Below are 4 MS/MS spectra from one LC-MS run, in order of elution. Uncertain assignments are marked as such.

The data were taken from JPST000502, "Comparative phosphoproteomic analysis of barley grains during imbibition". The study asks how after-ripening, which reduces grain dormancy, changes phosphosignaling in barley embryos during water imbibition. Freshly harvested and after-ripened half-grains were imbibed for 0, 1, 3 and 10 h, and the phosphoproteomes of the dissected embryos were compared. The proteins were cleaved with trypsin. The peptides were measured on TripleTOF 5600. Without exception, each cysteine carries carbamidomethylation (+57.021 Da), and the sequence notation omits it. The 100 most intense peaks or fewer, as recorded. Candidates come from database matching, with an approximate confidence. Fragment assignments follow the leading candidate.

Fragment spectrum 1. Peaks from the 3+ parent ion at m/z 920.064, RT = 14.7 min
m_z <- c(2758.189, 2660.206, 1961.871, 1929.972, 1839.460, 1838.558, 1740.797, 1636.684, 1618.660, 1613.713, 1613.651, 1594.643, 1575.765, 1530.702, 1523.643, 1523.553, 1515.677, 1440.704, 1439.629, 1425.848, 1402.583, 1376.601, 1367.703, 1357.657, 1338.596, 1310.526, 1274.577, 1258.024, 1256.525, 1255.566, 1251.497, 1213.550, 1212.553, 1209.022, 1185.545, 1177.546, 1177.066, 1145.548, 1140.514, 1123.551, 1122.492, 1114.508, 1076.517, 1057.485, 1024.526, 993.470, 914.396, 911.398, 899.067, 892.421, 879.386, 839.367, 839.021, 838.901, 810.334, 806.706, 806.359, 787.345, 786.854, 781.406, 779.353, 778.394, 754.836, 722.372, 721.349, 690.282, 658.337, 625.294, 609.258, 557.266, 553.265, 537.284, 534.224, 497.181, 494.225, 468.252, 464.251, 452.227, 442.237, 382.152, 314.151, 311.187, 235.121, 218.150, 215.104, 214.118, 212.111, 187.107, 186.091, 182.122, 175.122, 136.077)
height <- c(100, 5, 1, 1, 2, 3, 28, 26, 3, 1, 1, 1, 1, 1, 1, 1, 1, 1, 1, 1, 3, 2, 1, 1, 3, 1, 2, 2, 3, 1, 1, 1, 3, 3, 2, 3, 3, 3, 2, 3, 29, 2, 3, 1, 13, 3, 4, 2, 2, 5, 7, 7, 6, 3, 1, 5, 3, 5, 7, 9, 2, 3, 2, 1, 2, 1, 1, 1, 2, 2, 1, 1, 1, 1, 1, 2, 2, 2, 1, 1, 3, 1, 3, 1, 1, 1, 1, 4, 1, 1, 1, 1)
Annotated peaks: 136.077 is immonium Y; 382.152 is internal-PHM(ox); 452.227 is y3; 468.252 is internal-PVRD; 497.181 is internal-DPHM(ox); 553.265 is y4; 557.266 is b6-H3PO4; 721.349 is y6; 778.394 is y7; 810.334 is y14-NH3^2; 839.021 is y21^3; 892.421 is y8; 914.396 is prec-NH3^3; 993.470 is y9; 1024.526 is b10-H3PO4; 1122.492 is b10; 1140.514 is y10; 1209.022 is y21-H3PO4^2; 1258.024 is y21^2; 1338.596 is b12-H2O; 1402.583 is y12; 1618.660 is b14; 1636.684 is y14
Top hit: SGVPFS(ph)PVRDPHM(ox)DM(ox)TNGPATNYR - 85%
Modifications: phosphorylation on S6, oxidation on M13 and oxidation on M15; Elemental formula: C113H173N34O41PS2; Backbone bonds with an ion: 10 of 23

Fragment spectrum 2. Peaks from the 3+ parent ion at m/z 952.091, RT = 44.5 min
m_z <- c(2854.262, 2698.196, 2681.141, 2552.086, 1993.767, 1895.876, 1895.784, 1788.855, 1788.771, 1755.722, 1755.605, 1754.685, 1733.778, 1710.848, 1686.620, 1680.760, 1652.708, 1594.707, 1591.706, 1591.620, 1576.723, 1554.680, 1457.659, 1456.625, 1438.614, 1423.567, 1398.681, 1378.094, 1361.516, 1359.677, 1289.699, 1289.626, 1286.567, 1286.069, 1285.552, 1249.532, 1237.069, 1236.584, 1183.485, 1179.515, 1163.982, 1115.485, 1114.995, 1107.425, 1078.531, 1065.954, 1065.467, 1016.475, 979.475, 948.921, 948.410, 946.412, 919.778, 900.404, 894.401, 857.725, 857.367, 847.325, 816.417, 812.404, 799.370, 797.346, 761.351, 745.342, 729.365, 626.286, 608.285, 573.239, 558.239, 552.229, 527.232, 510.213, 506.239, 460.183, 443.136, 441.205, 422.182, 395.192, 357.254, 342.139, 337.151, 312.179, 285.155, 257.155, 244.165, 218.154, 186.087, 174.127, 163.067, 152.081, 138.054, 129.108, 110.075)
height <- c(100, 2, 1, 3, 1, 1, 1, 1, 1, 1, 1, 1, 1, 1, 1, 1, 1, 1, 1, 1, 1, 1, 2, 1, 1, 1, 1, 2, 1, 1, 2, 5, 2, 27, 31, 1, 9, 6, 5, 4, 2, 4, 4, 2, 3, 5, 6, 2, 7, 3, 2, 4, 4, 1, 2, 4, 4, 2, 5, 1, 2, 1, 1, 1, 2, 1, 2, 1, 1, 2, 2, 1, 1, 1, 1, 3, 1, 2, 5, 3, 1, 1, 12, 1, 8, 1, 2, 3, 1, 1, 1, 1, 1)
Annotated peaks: 244.165 is y2; 257.155 is a3; 285.155 is b3; 357.254 is y3; 626.286 is b6; 729.365 is y6; 797.346 is y13^2; 799.370 is y7-NH3; 816.417 is y7; 857.367 is y23^3; 946.412 is prec-NH3^3; 948.410 is y17^2; 979.475 is y8; 1016.475 is y19-H3PO4^2; 1065.467 is y19^2; 1078.531 is y9; 1114.995 is y20^2; 1179.515 is y21^2; 1183.485 is b22-NH3^2; 1236.584 is y23-H3PO4^2; 1249.532 is b23^2; 1285.552 is y23^2; 1289.626 is y11; 1378.094 is y25^2; 1438.614 is y12-H2O; 1456.625 is y12; 1733.778 is y15-H2O; 1895.784 is y17; 2552.086 is y23-H2O; 2681.141 is y24-NH3; 2698.196 is y24; 2854.262 is prec
Top hit: VGQPDEVSFSGASHS(ph)PNVYSQEDLPK - 90%
Modifications: phosphorylation on S15; Elemental formula: C120H181N32O47P; Backbone bonds with an ion: 16 of 25

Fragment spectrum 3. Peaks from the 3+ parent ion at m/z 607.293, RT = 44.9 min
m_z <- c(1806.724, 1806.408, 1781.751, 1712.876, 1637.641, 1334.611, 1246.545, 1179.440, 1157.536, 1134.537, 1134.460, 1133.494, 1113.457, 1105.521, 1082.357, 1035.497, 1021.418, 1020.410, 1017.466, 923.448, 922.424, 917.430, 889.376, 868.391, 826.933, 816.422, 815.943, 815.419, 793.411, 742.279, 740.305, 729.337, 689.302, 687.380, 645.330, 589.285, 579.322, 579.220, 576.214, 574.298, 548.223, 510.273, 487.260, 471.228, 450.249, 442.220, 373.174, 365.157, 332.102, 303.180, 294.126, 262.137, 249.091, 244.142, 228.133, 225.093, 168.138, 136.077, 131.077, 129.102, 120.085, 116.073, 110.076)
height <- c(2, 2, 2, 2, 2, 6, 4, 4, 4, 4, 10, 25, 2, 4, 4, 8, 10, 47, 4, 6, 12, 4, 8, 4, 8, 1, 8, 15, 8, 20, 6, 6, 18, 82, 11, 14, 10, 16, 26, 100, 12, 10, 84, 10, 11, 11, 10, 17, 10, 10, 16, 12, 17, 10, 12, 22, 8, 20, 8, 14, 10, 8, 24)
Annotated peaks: 294.126 is b3-H3PO4; 303.180 is y3; 365.157 is b4-H3PO4; 487.260 is y5; 548.223 is a5; 574.298 is y6; 576.214 is b5; 687.380 is y7; 689.302 is b6; 922.424 is b9-H3PO4; 1020.410 is b9; 1021.418 is b9 iso1; 1035.497 is b10-H3PO4; 1133.494 is b10
Top hit: SHS(ph)AILTDDIISPSAGR - 75%; else S(ph)HSAILTDDIISPSAGR - 20%
The site of the modification is ambiguous.

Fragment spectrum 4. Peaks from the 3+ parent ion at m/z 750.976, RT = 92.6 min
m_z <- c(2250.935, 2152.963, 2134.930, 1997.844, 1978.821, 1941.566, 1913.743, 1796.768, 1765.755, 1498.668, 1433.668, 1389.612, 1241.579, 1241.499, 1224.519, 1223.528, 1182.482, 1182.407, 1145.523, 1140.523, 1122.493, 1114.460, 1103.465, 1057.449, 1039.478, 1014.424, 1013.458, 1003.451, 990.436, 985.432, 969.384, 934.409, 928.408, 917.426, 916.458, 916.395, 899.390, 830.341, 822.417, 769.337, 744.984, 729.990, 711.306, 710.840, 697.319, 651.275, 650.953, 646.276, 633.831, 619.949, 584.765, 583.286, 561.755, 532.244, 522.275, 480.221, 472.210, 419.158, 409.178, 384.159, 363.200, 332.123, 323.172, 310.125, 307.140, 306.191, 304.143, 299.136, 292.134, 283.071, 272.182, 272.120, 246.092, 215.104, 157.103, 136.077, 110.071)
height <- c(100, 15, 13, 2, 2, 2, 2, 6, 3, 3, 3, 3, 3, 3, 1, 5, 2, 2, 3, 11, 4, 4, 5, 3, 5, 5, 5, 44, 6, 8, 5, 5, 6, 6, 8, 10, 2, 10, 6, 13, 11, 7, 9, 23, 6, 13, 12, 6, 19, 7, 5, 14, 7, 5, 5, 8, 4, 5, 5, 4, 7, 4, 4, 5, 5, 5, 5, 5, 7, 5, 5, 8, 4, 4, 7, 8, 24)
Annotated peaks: 110.071 is immonium H; 136.077 is immonium Y; 283.071 is b2; 363.200 is y3; 419.158 is internal-GDVM(ox); 561.755 is y10-H2O^2; 583.286 is y5; 744.984 is prec-H2O^3; 899.390 is y8-NH3; 934.409 is y17^2; 985.432 is y9-H2O; 1003.451 is y9; 1122.493 is y10-H2O; 1140.523 is y10; 1796.768 is y16; 1978.821 is b19-H3PO4
Top hit: T(ph)TTAHGDVM(ox)THSFGEGYSTR - 70%; else TT(ph)TAHGDVM(ox)THSFGEGYSTR - 25%
The site of the modification is ambiguous.